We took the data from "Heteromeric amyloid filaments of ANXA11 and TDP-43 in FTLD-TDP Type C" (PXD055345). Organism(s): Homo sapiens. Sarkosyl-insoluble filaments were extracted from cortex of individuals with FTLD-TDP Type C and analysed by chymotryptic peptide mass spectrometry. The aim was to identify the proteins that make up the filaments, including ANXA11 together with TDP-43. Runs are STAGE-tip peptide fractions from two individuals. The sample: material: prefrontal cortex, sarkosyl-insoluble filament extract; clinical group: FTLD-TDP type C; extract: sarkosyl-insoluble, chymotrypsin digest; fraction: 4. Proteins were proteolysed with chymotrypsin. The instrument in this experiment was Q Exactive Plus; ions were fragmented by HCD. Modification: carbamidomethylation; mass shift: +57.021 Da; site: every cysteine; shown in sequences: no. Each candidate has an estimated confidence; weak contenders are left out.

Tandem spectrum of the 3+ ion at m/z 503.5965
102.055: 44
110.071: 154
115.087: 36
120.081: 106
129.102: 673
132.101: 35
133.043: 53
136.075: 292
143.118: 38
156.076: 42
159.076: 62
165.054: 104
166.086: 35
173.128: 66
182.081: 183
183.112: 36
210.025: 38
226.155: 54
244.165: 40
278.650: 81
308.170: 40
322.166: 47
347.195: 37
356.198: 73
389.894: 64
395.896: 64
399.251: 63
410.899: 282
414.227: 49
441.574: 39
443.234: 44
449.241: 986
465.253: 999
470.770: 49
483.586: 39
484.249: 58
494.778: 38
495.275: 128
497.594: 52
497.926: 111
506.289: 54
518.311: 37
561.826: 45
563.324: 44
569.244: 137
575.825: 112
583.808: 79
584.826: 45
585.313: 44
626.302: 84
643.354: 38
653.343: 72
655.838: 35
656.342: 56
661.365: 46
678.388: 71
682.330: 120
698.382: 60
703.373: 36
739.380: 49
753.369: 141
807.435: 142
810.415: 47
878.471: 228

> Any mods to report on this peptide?
No reportable modification.

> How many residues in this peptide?
13 residues.

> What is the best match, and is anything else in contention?
1) DARGRSIAIARCY: 99%

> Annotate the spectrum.
immonium C(cam) 133.043, immonium Y 136.075, a2 159.076, y1 182.081, b5 2+ 278.650, b6 2+ 322.166, b8 2+ 414.227, y11 3+ 441.574, y12 3+ 465.253, b9 2+ 470.770, precursor-H2O 3+ 497.594, b10 2+ 506.289, y4 569.244, b11-NH3 2+ 575.825, y10 2+ 583.808, b6-NH3 626.302, y11-NH3 2+ 653.343, b12-NH3 2+ 655.838, b12-NH3 2+ M+1 656.342, y5 682.330, b7-NH3 739.380, y6 753.369, b8-NH3 810.415